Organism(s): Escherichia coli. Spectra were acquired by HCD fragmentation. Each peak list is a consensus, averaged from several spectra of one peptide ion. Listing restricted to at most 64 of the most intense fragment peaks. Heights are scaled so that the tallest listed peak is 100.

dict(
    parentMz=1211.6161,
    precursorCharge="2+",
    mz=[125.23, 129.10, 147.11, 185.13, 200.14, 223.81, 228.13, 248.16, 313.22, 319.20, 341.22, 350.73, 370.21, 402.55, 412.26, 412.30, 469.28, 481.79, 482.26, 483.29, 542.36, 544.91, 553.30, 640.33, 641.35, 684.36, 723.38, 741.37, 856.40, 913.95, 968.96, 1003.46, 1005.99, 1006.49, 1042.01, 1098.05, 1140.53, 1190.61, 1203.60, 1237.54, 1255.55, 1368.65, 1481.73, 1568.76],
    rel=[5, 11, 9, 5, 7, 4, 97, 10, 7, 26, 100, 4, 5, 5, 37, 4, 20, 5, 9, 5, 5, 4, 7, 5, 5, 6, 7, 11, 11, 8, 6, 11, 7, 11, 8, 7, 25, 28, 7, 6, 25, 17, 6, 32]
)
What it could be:
1. [Carbamyl]-ALLAGQSGISLIDHFDTSAYATK (0.99)
PTMs: carbamylation on the N-terminus
Elemental formula: C107H168N28O36
Intensity explained: 83%
Cleavages seen: 18 of 22
From protein: 3-oxoacyl-[acyl-carrier-protein] synthase 2 (fabF, P0AAI5)
Protein's organism: Escherichia coli
Residues the ladder does not order: A1-L2, Q6-S7, G8-I9, D16-T17
Peaks accounted for: 341.22 b3, 228.13 b2, 412.26 b4, 1568.76 y14, 319.20 y3, 1255.55 y11, 1140.53 y10, 469.28 b5, 1368.65 y12, 1006.49 y19++ isotope, 1003.46 y9, 129.10 y1-H2O, 856.40 y8, 248.16 y2, 147.11 y1, 482.26 y4, 1005.99 y19++, 200.14 a2, 553.30 y5, 1098.05 y21++, 313.22 a3, 723.38 b8-H2O, 684.36 b7, 968.96 y18-NH3++, 1481.73 y13, 1237.54 y11-H2O, 185.13 int LA, 640.33 y6, 370.21 int LAGQ